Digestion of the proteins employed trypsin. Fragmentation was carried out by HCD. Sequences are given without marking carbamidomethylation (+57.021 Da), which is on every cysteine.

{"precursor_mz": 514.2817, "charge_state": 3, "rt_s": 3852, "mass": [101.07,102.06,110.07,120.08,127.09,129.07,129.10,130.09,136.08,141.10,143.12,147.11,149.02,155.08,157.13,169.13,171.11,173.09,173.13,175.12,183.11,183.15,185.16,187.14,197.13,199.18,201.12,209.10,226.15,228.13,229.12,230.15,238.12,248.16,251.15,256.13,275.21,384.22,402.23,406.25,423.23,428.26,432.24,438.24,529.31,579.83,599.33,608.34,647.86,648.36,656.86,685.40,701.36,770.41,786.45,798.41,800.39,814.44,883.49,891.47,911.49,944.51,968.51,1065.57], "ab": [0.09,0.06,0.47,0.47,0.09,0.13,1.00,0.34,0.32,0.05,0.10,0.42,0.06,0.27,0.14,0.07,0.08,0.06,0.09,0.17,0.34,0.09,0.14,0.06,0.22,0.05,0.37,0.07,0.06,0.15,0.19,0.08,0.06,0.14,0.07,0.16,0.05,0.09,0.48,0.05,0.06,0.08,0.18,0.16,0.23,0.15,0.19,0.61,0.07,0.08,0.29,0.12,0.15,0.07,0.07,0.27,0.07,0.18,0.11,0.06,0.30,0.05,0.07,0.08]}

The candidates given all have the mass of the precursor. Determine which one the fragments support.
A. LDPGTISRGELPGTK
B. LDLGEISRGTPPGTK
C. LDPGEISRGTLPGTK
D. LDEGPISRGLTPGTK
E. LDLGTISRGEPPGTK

Selected: A, LDPGTISRGELPGTK. Number of matched b and y ions: 9 for A, 5 for B, 7 for C, 5 for D and 5 for E.

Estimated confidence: almost certain
Ions assigned: 102.06 (immonium E); 129.10 (y1-H2O); 130.09 (y1-NH3); 147.11 (y1); 201.12 (a2); 229.12 (b2); 230.15 (y2-H2O); 238.12 (int(PGT-H2O)); 248.16 (y2); 256.13 (int(PGT)); 384.22 (y4-H2O); 402.23 (y4); 438.24 (y13+++); 529.31 (y10++); 579.83 (y11++); 599.33 (y12-H2O++); 608.34 (y12++); 647.86 (y13-H2O++); 648.36 (y13-NH3++); 656.86 (y13++); 944.51 (y9)